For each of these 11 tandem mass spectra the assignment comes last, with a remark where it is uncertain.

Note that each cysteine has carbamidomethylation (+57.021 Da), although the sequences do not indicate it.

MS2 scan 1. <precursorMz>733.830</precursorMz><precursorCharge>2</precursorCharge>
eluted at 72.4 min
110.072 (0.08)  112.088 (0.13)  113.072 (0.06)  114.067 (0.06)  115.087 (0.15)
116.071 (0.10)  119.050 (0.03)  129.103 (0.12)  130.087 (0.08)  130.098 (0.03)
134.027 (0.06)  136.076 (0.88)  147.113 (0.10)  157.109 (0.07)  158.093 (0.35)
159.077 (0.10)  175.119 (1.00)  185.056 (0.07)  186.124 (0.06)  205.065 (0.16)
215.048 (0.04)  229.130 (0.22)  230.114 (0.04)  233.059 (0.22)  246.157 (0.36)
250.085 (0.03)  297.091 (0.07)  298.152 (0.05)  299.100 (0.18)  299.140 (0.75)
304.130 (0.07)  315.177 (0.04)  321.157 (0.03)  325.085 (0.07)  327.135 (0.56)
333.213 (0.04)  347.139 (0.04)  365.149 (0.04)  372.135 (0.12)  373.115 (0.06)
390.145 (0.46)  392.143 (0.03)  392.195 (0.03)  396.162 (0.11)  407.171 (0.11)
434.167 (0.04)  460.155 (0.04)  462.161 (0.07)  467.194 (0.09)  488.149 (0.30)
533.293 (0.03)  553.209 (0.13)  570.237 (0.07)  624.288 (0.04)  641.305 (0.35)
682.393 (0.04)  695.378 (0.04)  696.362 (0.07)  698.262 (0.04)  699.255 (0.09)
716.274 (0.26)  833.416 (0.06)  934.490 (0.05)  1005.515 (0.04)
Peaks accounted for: 136.076 (imm(Y)); 299.100 (b3); 129.103 (y1-H2O); 147.113 (y1); 110.072 (imm(H)); 130.087 (y1-NH3); 462.161 (b4); 185.056 (b2); 696.362 (y6); 833.416 (y7); 1005.515 (y9); 434.167 (a4); 333.213 (y3); 533.293 (y5)
Hits:
#1 SD(-h2o)NYATHYAESVK, 40%
#2 S(-h2o)DNYATHYAESVK, 35%

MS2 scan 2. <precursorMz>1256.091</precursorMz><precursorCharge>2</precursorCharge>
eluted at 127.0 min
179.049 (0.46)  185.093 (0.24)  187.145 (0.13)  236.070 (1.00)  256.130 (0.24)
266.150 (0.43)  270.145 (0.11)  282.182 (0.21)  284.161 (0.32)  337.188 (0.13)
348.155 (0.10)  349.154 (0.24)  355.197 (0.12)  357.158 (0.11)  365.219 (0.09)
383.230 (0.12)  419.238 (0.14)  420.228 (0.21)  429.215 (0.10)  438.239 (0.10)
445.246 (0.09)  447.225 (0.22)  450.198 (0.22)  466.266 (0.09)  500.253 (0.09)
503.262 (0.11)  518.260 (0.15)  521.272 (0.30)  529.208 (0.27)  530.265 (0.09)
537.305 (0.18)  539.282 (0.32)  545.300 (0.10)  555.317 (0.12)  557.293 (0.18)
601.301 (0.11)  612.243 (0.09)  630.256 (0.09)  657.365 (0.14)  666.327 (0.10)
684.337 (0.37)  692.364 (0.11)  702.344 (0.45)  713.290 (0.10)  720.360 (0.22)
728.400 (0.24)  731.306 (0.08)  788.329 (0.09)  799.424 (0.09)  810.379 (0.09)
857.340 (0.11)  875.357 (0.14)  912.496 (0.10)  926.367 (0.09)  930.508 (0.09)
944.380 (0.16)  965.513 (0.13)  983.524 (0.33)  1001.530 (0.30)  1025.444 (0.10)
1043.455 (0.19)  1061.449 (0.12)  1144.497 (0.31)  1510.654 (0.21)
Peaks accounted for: 236.070 (y2); 179.049 (y1); 702.344 (b7-H2O); 266.150 (internal-PSV-H2O); 983.524 (b10-H2O); 284.161 (internal-PSV); 539.282 (b6-H2O); 1001.530 (b10); 529.208 (internal-PVCGD); 185.093 (b2-H2O); 349.154 (y3); 256.130 (b3-H2O); 720.360 (b7); 447.225 (internal-PSVY); 450.198 (y4); 282.182 (internal-PLA); 1510.654 (y15); 557.293 (b6); 657.365 (internal-PSVYPL); 355.197 (internal-APSV); 357.158 (internal-PVC); 692.364 (a7); 270.145 (internal-TAP); 630.256 (internal-PVCGDT); 445.246 (internal-YPLA)
Hits:
#1 TTAPSVYPLAPVCGDTTGSSVTLGC, 90%
PTMs: only the fixed ones
Molecular formula: C106H171N27O39S2

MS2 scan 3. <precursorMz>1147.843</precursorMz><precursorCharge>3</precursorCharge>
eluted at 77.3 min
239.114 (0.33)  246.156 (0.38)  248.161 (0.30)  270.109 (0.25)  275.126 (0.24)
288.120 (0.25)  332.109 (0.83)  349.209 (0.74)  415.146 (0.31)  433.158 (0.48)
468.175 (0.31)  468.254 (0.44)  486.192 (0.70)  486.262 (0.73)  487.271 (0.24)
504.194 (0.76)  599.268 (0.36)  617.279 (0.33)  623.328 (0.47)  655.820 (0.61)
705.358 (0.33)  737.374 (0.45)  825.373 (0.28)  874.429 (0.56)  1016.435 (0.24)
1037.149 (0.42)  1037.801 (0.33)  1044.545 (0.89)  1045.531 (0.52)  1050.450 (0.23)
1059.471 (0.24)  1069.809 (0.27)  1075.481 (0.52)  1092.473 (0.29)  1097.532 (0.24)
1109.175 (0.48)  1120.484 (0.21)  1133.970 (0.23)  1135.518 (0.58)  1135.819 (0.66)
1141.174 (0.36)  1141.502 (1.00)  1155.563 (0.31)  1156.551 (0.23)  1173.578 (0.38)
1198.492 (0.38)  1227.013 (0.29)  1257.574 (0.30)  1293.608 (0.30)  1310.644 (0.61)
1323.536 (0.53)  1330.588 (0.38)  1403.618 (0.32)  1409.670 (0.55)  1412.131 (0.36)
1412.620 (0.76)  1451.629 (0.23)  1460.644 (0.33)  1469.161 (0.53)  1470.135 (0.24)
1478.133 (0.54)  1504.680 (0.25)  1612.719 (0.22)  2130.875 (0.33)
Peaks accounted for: 332.109 (b3); 504.194 (b5); 433.158 (b4); 737.374 (y8); 1330.588 (b11); 599.268 (b6-H2O); 617.279 (b6); 415.146 (b4-H2O)
Hits:
#1 SEDTALYYCARHGYYAMDYWGQGTSVTVSS via the M+3 peak, 60%

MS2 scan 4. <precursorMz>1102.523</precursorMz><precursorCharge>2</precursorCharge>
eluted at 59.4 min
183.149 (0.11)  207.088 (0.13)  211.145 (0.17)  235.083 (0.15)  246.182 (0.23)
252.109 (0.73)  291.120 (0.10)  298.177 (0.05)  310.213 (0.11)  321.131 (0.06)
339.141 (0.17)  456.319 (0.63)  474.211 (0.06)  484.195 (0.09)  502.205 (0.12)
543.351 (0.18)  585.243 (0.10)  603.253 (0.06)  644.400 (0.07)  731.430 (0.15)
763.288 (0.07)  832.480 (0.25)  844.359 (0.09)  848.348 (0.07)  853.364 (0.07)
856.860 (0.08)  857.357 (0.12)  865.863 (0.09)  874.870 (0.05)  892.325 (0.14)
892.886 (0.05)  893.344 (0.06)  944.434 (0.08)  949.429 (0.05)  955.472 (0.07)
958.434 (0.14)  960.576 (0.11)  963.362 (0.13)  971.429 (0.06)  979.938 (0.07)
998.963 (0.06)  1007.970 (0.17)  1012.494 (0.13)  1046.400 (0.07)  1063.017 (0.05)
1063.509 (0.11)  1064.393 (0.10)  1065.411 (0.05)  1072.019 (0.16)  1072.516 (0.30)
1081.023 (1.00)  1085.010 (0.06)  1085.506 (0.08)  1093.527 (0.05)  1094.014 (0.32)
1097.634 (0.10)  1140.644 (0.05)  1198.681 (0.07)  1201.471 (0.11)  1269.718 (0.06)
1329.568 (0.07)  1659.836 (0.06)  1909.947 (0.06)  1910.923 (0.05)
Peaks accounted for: 252.109 (b2); 456.319 (y4); 1094.014 (prec-NH3(2+)); 832.480 (y8); 246.182 (y2); 543.351 (y5); 211.145 (internal-PI); 339.141 (b3); 731.430 (y7); 235.083 (b2-NH3); 892.325 (b7); 963.362 (b8); 502.205 (b4); 310.213 (internal-PIV); 183.149 (internal-PI-CO); 1201.471 (b10); 585.243 (b5-H2O); 484.195 (b4-H2O); 865.863 (b15-H2O(2+)); 644.400 (y6); 979.938 (b17(2+)); 1046.400 (b9-H2O); 763.288 (b6); 603.253 (b5); 321.131 (b3-H2O); 971.429 (b17-NH3(2+)); 474.211 (a4); 298.177 (internal-SPI); 874.870 (b15(2+)); 1140.644 (y10); 1093.527 (prec-H2O(2+))
Hits:
#1 HNSYTCEATHK(carb)TSTSPIVK, 80%

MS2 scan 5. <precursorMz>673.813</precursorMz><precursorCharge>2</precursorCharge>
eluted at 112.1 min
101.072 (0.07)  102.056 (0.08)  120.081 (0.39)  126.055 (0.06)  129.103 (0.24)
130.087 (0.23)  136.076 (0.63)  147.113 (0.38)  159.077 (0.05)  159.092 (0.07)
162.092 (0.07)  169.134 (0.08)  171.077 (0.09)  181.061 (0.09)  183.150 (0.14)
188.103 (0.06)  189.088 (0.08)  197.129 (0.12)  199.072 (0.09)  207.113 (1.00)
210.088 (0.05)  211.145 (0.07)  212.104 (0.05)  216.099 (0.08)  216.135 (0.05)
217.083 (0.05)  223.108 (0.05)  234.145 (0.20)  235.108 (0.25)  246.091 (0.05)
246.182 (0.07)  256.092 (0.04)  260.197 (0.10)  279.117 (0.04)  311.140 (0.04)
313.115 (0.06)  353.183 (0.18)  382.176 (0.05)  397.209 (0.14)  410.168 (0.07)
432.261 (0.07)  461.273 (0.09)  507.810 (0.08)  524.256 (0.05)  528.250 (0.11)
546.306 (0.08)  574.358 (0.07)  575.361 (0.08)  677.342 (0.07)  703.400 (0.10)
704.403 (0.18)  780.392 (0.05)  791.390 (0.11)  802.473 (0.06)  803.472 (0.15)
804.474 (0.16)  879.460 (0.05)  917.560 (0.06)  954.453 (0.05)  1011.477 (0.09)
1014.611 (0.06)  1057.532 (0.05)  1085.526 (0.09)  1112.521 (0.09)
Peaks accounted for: 207.113 (a2); 136.076 (imm(Y)); 120.081 (imm(F)); 147.113 (y1); 235.108 (b2); 129.103 (y1-H2O); 130.087 (y1-NH3); 791.390 (y6); 1011.477 (y8); 1112.521 (y9); 546.306 (y4); 246.182 (y2); 159.092 (imm(W)); 432.261 (y3); 677.342 (y5); 246.091 (internal-NM); 954.453 (y7); 159.077 (internal-TG)
Hits:
#1 SFTGYNMNWVK, 99%
PTMs: none
Molecular formula: C62H87N15O17S

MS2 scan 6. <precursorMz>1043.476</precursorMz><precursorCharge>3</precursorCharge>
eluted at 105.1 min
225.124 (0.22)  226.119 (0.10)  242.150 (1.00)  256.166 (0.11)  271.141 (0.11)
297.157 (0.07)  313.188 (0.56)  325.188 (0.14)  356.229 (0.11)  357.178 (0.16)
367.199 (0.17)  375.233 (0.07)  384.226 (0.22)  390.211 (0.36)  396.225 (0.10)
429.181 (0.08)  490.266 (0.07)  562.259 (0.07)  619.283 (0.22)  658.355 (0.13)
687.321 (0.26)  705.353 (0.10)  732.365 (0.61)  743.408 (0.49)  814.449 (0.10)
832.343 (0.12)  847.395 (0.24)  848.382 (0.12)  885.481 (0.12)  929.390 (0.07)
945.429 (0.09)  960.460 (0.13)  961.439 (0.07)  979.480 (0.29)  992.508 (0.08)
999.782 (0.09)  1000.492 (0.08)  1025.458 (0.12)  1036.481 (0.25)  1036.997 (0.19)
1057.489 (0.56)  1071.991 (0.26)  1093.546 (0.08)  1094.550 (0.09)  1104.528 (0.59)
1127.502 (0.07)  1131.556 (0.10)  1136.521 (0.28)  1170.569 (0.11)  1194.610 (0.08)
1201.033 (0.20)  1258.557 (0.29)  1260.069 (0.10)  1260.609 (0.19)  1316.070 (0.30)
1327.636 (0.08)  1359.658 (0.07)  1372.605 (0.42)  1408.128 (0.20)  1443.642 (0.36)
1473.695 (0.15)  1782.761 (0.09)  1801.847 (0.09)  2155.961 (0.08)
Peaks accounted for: 242.150 (b2); 732.365 (y8); 1104.528 (y12); 313.188 (b3); 1372.605 (y28(2+)); 390.211 (y4); 1443.642 (y30(2+)); 1316.070 (y27(2+)); 1258.557 (y26(2+)); 1136.521 (y24(2+)); 1071.991 (y23(2+)); 687.321 (y15(2+)); 1036.481 (y22(2+)); 847.395 (y9); 384.226 (b4); 225.124 (b2-NH3); 619.283 (y7); 1408.128 (y29(2+)); 1201.033 (y25(2+)); 367.199 (b4-NH3); 256.166 (internal-AAL); 271.141 (internal-QAA); 356.229 (a4); 429.181 (internal-PAME); 1127.502 (y24-H2O(2+)); 562.259 (y6)
Hits:
#1 LQAALDDEEAGGRPAMEPGN(deam)GSLDLGGDSAGR via the M+1 peak, 90%
PTMs: deamidation on N20
Molecular formula: C126H203N39O52S
Taxon: Homo sapiens

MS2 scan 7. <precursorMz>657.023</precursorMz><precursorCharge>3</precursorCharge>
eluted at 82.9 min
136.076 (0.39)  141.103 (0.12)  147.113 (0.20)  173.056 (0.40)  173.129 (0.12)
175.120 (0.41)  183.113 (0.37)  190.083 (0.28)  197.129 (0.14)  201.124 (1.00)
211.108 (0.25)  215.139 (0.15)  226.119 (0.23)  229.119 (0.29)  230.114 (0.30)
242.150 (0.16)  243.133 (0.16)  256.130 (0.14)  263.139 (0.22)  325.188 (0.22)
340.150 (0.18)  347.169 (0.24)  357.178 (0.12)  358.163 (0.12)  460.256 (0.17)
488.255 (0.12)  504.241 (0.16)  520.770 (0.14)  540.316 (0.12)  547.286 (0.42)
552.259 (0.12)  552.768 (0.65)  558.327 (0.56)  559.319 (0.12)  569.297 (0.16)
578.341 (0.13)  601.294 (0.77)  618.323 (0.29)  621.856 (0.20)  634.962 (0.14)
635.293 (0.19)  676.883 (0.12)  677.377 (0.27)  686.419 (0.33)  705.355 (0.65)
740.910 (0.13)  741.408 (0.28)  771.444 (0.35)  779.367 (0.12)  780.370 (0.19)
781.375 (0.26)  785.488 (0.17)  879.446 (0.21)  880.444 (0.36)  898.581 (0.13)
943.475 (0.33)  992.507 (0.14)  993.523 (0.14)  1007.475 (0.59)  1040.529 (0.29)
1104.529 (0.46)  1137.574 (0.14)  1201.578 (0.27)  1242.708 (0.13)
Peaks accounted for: 201.124 (a2); 558.327 (y6); 686.419 (y7); 229.119 (b2); 741.408 (y15-NH3(2+)); 677.377 (y14-NH3(2+)); 211.108 (b2-H2O); 226.119 (internal-PGA); 147.113 (y1); 621.856 (y13(2+)); 340.150 (b3-H2O); 785.488 (y8); 898.581 (y9); 740.910 (y15-H2O(2+)); 1242.708 (y13); 578.341 (y12(2+)); 358.163 (b3); 676.883 (y14-H2O(2+)); 540.316 (y6-H2O)
Hits:
#1 Q(deam)VQ(deam)LQQSGAELVKPGASVK, 75%
#2 Q(deam)VQLQQ(deam)SGAELVKPGASVK, 10%
#3 Q(deam)VQLQ(deam)QSGAELVKPGASVK, 10%

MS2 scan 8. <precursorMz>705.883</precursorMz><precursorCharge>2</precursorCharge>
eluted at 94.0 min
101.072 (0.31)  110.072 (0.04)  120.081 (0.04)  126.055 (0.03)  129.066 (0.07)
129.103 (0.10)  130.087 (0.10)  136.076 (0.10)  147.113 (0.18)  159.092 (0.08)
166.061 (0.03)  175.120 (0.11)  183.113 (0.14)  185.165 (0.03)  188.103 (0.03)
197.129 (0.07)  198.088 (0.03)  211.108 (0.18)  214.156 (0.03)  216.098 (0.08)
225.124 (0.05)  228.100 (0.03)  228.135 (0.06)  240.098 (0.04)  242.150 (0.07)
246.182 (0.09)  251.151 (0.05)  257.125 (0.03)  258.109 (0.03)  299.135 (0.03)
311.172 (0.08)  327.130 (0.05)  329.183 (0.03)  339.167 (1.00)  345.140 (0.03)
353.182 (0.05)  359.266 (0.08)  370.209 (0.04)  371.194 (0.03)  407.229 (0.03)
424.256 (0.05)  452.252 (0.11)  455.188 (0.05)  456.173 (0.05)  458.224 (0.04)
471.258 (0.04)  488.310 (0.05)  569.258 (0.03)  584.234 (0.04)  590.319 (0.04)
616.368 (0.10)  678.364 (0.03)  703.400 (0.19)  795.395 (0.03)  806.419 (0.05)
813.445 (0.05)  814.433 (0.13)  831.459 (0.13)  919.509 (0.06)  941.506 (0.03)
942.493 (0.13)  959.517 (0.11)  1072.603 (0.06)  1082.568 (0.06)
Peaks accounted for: 339.167 (b3); 101.072 (imm(Q)); 703.400 (y7); 147.113 (y1); 211.108 (b2); 183.113 (a2); 831.459 (y8); 814.433 (y8-NH3); 942.493 (y9-NH3); 452.252 (b4); 959.517 (y9); 130.087 (y1-NH3); 129.103 (y1-H2O); 616.368 (y6); 246.182 (y2); 359.266 (y3); 311.172 (a3); 216.098 (internal-QS); 242.150 (internal-QL); 129.066 (internal-GA); 1072.603 (y10); 228.135 (internal-VQ); 813.445 (y8-H2O); 488.310 (y4); 424.256 (a4); 370.209 (internal-QLQ); 471.258 (y9-H2O(2+)); 240.098 (internal-GAE-H2O); 198.088 (internal-QS-H2O); 257.125 (internal-QQ); 345.140 (internal-SGAE); 214.156 (internal-QL-CO); 941.506 (y9-H2O); 188.103 (internal-QS-CO); 258.109 (internal-GAE); 407.229 (y8-H2O(2+)); 795.395 (b7); 371.194 (internal-GAEL)
Hits:
#1 (pyro)-EVQLQQSGAELVK, 75%

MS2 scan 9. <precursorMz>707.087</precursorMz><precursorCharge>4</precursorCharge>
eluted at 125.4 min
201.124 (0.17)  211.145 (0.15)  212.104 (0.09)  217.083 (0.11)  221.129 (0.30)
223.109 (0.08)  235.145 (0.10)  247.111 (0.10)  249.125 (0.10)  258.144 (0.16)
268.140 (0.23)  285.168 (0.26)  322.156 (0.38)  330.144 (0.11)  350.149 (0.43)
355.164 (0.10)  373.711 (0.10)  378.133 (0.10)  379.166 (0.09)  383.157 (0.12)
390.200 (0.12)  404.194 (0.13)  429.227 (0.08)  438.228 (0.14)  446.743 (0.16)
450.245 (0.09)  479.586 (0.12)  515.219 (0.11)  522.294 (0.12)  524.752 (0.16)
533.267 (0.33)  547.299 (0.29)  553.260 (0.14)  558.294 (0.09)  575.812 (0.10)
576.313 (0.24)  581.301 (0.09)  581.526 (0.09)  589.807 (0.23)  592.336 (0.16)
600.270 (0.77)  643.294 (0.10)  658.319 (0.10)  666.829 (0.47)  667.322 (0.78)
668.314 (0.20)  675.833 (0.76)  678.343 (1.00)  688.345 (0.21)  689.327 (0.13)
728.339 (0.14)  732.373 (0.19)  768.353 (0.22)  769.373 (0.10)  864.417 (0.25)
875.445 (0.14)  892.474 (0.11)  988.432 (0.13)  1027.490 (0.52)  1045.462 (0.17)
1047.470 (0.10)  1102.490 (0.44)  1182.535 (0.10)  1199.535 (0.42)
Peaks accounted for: 667.322 (b12-NH3(2+)); 600.270 (y11(2+)); 675.833 (b12(2+)); 666.829 (b12-H2O(2+)); 1102.490 (y10); 1199.535 (y11); 533.267 (b9(2+)); 285.168 (b2); 589.807 (b10(2+)); 268.140 (b2-NH3); 768.353 (y6); 732.373 (b13(2+)); 1045.462 (y9); 258.144 (y2-H2O); 524.752 (b9-NH3(2+)); 553.260 (y4); 875.445 (b8); 438.228 (b8(2+)); 988.432 (y8); 390.200 (y3); 373.711 (b7(2+)); 558.294 (b5-H2O); 581.301 (b10-NH3(2+)); 212.104 (internal-PGG); 429.227 (b8-H2O(2+))
Hits:
#1 QRPGHGLEW(kyn)IGDIYPGGGYTNYNEK, 90%
PTMs: oxidation to kynurenine on W9
Molecular formula: C126H181N35O40

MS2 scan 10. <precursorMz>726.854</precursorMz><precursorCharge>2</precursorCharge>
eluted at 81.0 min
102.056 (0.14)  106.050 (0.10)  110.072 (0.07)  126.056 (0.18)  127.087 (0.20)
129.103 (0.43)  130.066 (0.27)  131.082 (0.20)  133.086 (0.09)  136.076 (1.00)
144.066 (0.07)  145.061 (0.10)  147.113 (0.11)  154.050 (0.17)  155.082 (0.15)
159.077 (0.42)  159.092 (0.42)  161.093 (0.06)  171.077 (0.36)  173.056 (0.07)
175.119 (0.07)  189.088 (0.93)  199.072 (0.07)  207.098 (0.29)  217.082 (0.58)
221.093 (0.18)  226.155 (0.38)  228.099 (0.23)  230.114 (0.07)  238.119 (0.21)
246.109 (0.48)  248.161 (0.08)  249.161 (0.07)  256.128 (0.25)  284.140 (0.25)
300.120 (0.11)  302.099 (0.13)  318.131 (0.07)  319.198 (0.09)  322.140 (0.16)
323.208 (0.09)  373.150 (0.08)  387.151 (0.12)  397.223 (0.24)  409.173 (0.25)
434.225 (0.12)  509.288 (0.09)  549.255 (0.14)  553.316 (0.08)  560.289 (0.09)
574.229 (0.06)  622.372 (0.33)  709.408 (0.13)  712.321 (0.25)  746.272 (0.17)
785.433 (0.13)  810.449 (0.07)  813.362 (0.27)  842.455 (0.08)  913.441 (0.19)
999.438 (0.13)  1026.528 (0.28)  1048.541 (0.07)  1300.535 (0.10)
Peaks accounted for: 136.076 (imm(Y)); 189.088 (a2); 217.082 (b2); 246.109 (y3-H2O); 159.092 (imm(W)); 622.372 (internal-PKPWI); 207.098 (y2); 1026.528 (b9); 409.173 (y4-H2O); 397.223 (internal-PWI); 913.441 (b8); 322.140 (internal-YGT); 102.056 (imm(E)); 785.433 (internal-PKPWIY); 387.151 (b4-H2O); 300.120 (b3-H2O); 106.050 (y1); 560.289 (internal-PWIY); 509.288 (internal-PKPW); 323.208 (internal-PKP); 199.072 (b2-H2O); 318.131 (b3); 1048.541 (y9)
Hits:
#1 SETSPKPWIYGTS, 99%
PTMs: none
Molecular formula: C66H97N15O22

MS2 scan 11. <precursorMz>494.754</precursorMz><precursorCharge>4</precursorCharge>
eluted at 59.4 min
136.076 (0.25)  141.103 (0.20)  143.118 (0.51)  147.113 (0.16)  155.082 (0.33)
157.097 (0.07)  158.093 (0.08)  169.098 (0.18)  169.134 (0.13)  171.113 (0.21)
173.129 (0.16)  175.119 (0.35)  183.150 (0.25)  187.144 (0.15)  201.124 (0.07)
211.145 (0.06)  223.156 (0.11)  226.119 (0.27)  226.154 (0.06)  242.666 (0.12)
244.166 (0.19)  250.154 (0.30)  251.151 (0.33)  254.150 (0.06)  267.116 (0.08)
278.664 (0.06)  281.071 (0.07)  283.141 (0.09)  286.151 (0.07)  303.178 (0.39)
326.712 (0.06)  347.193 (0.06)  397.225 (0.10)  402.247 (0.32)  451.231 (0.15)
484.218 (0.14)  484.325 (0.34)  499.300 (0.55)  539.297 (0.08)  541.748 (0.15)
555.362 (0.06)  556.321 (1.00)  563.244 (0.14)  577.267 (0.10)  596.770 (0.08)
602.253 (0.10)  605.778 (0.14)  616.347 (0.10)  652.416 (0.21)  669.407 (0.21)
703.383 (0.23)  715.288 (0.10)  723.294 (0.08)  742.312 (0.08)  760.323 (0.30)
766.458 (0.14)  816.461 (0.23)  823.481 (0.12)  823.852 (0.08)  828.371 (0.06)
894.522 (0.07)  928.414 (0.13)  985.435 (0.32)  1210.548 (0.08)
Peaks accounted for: no ion series assigned
Hits: unassigned

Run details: enzyme=trypsin. Measured on Q Exactive HF (HCD).